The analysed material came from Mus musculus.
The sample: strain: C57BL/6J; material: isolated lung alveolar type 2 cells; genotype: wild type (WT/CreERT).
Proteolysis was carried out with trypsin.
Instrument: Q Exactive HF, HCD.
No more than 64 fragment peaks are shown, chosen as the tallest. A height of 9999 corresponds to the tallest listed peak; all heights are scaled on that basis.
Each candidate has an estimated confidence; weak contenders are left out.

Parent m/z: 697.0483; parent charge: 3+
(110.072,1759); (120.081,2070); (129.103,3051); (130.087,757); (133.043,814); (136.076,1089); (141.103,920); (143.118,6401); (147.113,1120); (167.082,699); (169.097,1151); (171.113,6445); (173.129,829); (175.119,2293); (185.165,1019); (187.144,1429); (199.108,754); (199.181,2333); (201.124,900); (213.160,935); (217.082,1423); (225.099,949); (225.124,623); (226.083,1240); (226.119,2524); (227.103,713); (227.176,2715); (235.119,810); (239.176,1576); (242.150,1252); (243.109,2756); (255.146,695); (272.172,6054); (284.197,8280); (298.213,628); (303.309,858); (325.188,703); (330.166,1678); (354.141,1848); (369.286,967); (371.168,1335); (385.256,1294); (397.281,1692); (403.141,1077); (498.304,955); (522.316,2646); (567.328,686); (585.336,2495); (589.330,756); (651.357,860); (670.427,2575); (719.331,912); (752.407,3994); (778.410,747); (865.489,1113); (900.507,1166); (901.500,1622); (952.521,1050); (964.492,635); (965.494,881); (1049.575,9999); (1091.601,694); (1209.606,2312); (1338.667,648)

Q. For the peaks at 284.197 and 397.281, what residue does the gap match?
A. Observed 113.084, residue mass 113.084, matched to leucine or isoleucine (L/I).

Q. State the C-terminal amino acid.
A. Arginine, written R.

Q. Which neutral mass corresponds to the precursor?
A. Evaluating 3 × (m/z − 1.00728) gives 2088.123 Da.

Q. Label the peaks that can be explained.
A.
y1 +R: 175.119
y2 +P: 272.172
y3 +I: 385.256
y4 +H: 522.316
y5 +E: 651.357
y6 +T: 752.407
y7 +I: 865.489
y8 +S: 952.521
y9 +P: 1049.575
y10 +C(+57.02): 1209.606
b2 +AV: 171.113
b3 +L: 284.197
b4 +L: 397.281
y2-NH3: 255.146
a2: 143.118
a4: 369.286
int SI-CO: 173.129
int VL-CO: 185.165
int LL-CO: 199.181
int SI: 201.124
int VL: 213.160
int LL: 227.176
int LQ: 242.150
int QN: 243.109
int QNQ: 371.168
int NQC(+57.02): 403.141
immonium H: 110.072
immonium C(cam): 133.043

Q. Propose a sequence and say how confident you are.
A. AVLLLQNQC(+57.02)PSITEHIPR
Probability: 99%
Other possibilities: none found

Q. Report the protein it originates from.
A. Lanosterol synthase (Lss, Q8BLN5), residues 464 to 481.

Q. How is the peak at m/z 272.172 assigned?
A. The annotation at m/z 272.172 is y2, which stands for the last 2 residues (PR), charge 1+.

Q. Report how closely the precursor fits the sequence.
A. Taking 697.0456 as the calculated m/z, the error equals +3.9 ppm.

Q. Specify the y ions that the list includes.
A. y1, y2, y3, y4, y5, y6, y7, y8, y9 and y10.